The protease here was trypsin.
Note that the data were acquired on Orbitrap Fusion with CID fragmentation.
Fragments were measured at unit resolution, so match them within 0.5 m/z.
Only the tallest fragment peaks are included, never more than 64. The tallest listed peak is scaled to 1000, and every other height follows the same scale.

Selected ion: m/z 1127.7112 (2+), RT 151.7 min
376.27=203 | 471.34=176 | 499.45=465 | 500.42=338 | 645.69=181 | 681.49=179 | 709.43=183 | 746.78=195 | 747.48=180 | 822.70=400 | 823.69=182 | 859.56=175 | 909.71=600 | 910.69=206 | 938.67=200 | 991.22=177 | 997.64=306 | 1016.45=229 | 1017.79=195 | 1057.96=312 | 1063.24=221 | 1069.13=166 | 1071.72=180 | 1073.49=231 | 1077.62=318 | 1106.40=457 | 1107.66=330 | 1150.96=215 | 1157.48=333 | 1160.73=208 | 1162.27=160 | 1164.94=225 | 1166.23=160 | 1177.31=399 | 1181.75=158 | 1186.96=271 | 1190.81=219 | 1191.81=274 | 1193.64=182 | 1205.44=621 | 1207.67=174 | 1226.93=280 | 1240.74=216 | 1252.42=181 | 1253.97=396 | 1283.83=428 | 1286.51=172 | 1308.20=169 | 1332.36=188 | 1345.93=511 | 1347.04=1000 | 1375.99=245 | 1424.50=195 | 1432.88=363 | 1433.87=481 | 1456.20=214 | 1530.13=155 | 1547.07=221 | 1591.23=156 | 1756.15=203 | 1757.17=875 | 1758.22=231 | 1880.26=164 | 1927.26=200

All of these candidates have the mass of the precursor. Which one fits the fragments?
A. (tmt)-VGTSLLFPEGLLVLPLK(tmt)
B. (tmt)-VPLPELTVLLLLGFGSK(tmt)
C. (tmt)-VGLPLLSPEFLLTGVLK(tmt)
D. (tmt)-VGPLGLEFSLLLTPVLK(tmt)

The answer is (tmt)-VGLPLLSPEFLLTGVLK(tmt), option C.

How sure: very strong, 99%
Peak labels: y1 at 376.27 | a3 or y2-H2O at 471.34 | b3 at 499.45 | y4 at 645.69 | a5 at 681.49 | b5 at 709.43 | y5 at 746.78 | b6 at 822.70 | b6 13C at 823.69 | y6 at 859.56 | b7 at 909.71 | b7 13C at 910.69 | y10 at 1345.93 | y11 at 1432.88 | y14 at 1756.15